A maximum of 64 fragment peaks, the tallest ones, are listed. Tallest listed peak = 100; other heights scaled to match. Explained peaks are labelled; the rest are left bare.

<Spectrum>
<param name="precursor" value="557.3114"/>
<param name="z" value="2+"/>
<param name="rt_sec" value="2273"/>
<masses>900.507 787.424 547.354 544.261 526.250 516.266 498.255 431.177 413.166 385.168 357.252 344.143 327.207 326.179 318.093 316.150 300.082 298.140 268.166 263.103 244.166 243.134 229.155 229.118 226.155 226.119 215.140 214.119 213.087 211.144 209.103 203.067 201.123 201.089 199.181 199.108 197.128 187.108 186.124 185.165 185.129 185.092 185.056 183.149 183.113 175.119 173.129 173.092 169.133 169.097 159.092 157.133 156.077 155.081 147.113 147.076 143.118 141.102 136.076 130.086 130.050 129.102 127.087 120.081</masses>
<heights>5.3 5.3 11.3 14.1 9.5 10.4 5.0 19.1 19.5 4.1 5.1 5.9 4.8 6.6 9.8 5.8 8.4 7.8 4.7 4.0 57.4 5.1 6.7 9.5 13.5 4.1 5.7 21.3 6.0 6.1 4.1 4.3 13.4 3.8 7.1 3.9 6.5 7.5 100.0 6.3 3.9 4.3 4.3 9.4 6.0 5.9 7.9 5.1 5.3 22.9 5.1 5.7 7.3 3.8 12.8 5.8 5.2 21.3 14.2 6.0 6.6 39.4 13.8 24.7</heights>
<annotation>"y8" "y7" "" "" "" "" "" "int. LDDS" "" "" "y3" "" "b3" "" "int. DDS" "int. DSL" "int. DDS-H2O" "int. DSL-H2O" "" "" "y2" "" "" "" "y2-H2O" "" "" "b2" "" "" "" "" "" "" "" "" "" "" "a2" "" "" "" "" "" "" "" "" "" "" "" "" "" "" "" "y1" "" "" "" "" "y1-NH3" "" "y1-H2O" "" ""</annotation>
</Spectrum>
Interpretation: NVLDDSLIPK [confident, 99%]
PTMs: none; Formula: C49H84N12O17; Monoisotopic mass: 1112.6077 Da; Explained intensity: 46%; Bonds covered: 5 of 9; Order not shown by the fragments: N1-V2, D4-L7

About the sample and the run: Digestion of the proteins employed trypsin. Data acquired on Q Exactive.